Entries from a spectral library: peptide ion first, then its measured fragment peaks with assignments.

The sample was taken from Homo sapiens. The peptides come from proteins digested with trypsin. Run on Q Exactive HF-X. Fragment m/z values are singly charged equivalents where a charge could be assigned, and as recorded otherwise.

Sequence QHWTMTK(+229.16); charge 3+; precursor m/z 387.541
101.071 ; intensité 39 [a1]
104.053 ; intensité 404 [immonium M]
110.071 ; intensité 313 [immonium H]
112.087 ; intensité 49
115.087 ; intensité 28
116.071 ; intensité 47
120.081 ; intensité 34
157.126 ; intensité 54
158.093 ; intensité 78
159.092 ; intensité 216 [immonium W]
166.061 ; intensité 38
168.081 ; intensité 30
175.119 ; intensité 276
176.082 ; intensité 54
186.092 ; intensité 36
188.160 ; intensité 29
214.208 ; intensité 97
220.120 ; intensité 212
221.104 ; intensité 306
230.171 ; intensité 624 [intact tag]
239.166 ; intensité 28 [y2^2]
248.115 ; intensité 365 [b2-H2O]
248.181 ; intensité 64
249.099 ; intensité 683 [b2-NH3]
266.125 ; intensité 208 [b2]
303.074 ; intensité 28
305.134 ; intensité 29
306.120 ; intensité 40
313.244 ; intensité 36
315.260 ; intensité 27
324.146 ; intensité 49 [int. HW]
343.255 ; intensité 33
362.157 ; intensité 32
376.277 ; intensité 1000 [y1]
389.157 ; intensité 62
402.256 ; intensité 70
406.183 ; intensité 81
435.178 ; intensité 122 [b3-NH3]
452.205 ; intensité 130 [b3]
453.188 ; intensité 85
459.314 ; intensité 66 [y2-H2O]
464.650 ; intensité 42
473.330 ; intensité 47
477.324 ; intensité 881 [y2]
487.309 ; intensité 74
501.324 ; intensité 152
508.229 ; intensité 42
517.232 ; intensité 63
518.214 ; intensité 83
535.242 ; intensité 62 [b4-H2O]
536.224 ; intensité 70 [b4-NH3]
553.254 ; intensité 60 [b4]
590.355 ; intensité 74 [y3-H2O]
600.393 ; intensité 44
608.366 ; intensité 51 [y3]
616.379 ; intensité 37
617.376 ; intensité 105
619.388 ; intensité 42
620.385 ; intensité 61
691.402 ; intensité 26 [y4-H2O]
774.505 ; intensité 540
872.582 ; intensité 29
1003.654 ; intensité 69
1160.779 ; intensité 86
P(correct): 0.98

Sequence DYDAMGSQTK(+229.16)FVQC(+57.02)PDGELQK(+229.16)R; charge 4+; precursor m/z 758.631
101.071 ; intensité 196 [immonium Q]
110.072 ; intensité 79
120.081 ; intensité 477 [immonium F]
136.076 ; intensité 191 [immonium Y]
175.119 ; intensité 187 [y1]
185.093 ; intensité 96
213.088 ; intensité 625
226.119 ; intensité 155
228.135 ; intensité 99
230.171 ; intensité 428 [intact tag]
233.166 ; intensité 74
251.103 ; intensité 818 [a2]
261.160 ; intensité 79
262.152 ; intensité 233
279.098 ; intensité 250 [b2]
284.125 ; intensité 131
284.161 ; intensité 64
309.157 ; intensité 61
312.156 ; intensité 139
373.155 ; intensité 61
376.277 ; intensité 62
394.126 ; intensité 388 [b3]
415.251 ; intensité 115
448.216 ; intensité 97
465.163 ; intensité 89 [b4]
516.299 ; intensité 80
534.346 ; intensité 69
544.295 ; intensité 1000
615.368 ; intensité 69
643.363 ; intensité 629
743.427 ; intensité 79
761.345 ; intensité 148
771.424 ; intensité 806
771.901 ; intensité 101
773.519 ; intensité 93 [y4]
884.507 ; intensité 204
946.425 ; intensité 64
959.586 ; intensité 622 [y6]
1171.667 ; intensité 238 [y8]
1185.740 ; intensité 80
1303.685 ; intensité 71
1331.698 ; intensité 142 [y9]
1404.734 ; intensité 86
1442.728 ; intensité 86 [y10-NH3]
1459.755 ; intensité 116 [y10]
1516.810 ; intensité 116
1558.824 ; intensité 65 [y11]
1656.818 ; intensité 125
1705.895 ; intensité 89 [y12]
1769.903 ; intensité 252
1868.973 ; intensité 138
2006.031 ; intensité 178
2063.153 ; intensité 77 [y13]
2089.069 ; intensité 141
2117.187 ; intensité 68
2273.295 ; intensité 246
2296.163 ; intensité 73
2314.182 ; intensité 488
2378.176 ; intensité 164
2412.238 ; intensité 79
2436.315 ; intensité 324 [y17]
2567.353 ; intensité 121 [y18]
2638.389 ; intensité 74 [y19]
2753.420 ; intensité 98 [y20]
P(correct): 0.99